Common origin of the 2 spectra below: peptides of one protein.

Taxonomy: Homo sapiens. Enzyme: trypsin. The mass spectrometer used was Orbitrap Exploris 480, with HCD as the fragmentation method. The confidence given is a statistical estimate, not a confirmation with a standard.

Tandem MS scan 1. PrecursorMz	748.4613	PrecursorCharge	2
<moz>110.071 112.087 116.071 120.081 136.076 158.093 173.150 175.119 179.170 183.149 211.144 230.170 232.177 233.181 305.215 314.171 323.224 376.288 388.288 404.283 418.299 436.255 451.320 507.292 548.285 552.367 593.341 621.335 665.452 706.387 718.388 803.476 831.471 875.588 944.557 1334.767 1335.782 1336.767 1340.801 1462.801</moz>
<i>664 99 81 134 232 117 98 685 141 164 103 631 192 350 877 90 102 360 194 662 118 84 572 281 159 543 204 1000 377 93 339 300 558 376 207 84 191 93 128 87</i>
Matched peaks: y1 at 451.32, y2 at 552.37, y3 at 665.45, y5 at 875.59, b1 at 404.28, b2 at 507.29, b3 at 621.34, b4 at 718.39, b5 at 831.47, b6 at 944.56, a1 at 376.29, a3 at 593.34, a5 at 803.48, int(PI-CO) at 183.15, int(PI) at 211.14, cleaved tag at 305.22
Proposed peptide: [TMTpro]-VCNPIITK[TMTpro]
ID confidence: very high

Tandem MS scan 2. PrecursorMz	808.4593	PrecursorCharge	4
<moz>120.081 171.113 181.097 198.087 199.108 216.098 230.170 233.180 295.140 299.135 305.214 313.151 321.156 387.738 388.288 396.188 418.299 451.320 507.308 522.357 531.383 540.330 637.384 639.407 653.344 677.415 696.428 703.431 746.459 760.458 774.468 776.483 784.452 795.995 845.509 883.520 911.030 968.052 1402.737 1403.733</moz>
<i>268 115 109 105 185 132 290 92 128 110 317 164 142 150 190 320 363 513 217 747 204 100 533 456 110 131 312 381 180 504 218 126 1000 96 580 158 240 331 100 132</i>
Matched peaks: y1 at 451.32, y2 at 522.36, y3 at 637.38, y4 at 784.45, y5 at 883.52, b1 at 418.30, b2 at 531.38, b4 at 703.43, b5 at 774.47, b6 at 845.51, b7²⁺ at 639.41, b8²⁺ at 696.43, b9²⁺ at 760.46, b12²⁺ at 911.03, b13²⁺ at 968.05, int(IG) at 171.11, int(PT-H2O) at 181.10, int(TN-H2O) at 198.09, int(PT) at 199.11, int(TN) at 216.10, int(NPT-H2O) at 295.14, int(NPT) at 313.15, Imm-F at 120.08, cleaved tag at 305.21
Proposed peptide: [TMTpro]-LIGDAAK[TMTpro]NQVAMNPTNTVFDAK[TMTpro]
ID confidence: very high

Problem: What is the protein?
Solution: Heat shock cognate 71 kDa protein (HSPA8, P11142).

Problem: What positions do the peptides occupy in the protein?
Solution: LIGDAAKNQVAMNPTNTVFDAK (50-71), VCNPIITK (602-609).

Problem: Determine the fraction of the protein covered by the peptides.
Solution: 30 of 646 residues (5%).